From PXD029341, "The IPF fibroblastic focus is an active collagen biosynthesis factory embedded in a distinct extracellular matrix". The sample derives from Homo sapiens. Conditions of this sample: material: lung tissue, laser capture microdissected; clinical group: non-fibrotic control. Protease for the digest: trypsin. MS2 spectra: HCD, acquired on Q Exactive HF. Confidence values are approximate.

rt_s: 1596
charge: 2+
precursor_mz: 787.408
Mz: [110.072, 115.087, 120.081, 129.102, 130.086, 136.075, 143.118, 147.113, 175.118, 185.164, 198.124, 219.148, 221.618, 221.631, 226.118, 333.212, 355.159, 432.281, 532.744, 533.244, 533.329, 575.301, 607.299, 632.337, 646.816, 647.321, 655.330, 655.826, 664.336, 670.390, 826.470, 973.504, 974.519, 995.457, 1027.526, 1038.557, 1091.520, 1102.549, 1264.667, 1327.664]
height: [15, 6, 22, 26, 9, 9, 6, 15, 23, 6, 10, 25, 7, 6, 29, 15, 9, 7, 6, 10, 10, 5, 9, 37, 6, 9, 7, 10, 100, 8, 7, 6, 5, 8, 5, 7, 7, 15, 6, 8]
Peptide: FVPQEM[+15.9949]GVHTVSVK, confident
Modifications: oxidation on M6
Elemental formula: C70H112N18O21S
Share of listed intensity explained: 76%
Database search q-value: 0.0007
Protein: Filamin-B (FLNB, O75369)
Position in protein: 2157-2170
Protein's organism: Homo sapiens
Observed mass: 1572.801 Da
Order taken from the database: F1-V2, P3-Q4, G7-V8, S12-V13
Peaks accounted for:
- 110.072: immonium H
- 120.081: immonium F
- 129.102: y1-18
- 130.086: y1-17
- 147.113: y1
- 198.124: int(PQ-28)
- 219.148: a2
- 226.118: int(PQ)
- 333.212: y3
- 355.159: int(PQE)
- 432.281: y4
- 533.329: y5
- 607.299: y11-17^2+
- 632.337: y12-64^2+
- 655.330: y12-18^2+
- 655.826: y12-18^2+ isotope
- 664.336: y12^2+
- 670.390: y6
- 826.470: y8
- 973.504: y9
- 1038.557: y10-64
- 1102.549: y10
- 1327.664: y12